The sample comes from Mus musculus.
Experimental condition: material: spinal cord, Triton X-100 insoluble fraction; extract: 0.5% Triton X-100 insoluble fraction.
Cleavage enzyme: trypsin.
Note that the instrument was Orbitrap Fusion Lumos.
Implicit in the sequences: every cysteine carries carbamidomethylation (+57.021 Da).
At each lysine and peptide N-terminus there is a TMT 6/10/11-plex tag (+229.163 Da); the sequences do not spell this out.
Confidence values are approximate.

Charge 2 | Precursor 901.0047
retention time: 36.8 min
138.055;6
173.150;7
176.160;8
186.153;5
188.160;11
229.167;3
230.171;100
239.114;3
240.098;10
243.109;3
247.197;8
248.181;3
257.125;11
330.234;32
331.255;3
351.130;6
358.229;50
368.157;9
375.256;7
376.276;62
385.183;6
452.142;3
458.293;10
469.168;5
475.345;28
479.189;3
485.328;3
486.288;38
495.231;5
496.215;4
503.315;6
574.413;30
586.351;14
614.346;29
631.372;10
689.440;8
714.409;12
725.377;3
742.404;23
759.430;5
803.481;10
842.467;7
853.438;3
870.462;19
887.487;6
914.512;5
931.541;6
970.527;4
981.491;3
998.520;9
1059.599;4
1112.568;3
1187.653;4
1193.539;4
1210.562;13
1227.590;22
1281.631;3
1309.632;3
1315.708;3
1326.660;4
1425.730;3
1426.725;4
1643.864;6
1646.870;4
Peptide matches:
* QQQQQQNDVVK: very high
PTMs: only the fixed ones | Formula: C70[13C]8H131N21[15N]2O25 | Matched intensity: 79% | Cleavages seen: 10 of 10 | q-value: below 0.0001 | Source protein: Ras-related protein Rab-35 (Rab35, Q6PHN9) | Protein's organism: Mus musculus
Interpreted peaks:
376.276 y1
475.345 y2
574.413 y3
689.440 y4
803.481 y5
931.541 y6
1059.599 y7
1187.653 y8
1315.708 y9
358.229 b1
486.288 b2
614.346 b3
742.404 b4
870.462 b5
998.520 b6
1112.568 b7
1227.590 b8
1326.660 b9
1425.730 b10
914.512 y6-NH3
725.377 b4-NH3
853.438 b5-NH3
981.491 b6-NH3
1210.562 b8-NH3
1309.632 b9-NH3
330.234 a1
458.293 a2
586.351 a3
714.409 a4
842.467 a5
970.527 a6
243.109 int QN
257.125 int QQ
385.183 int QQQ
230.171 whole tag
1426.725 b10 13C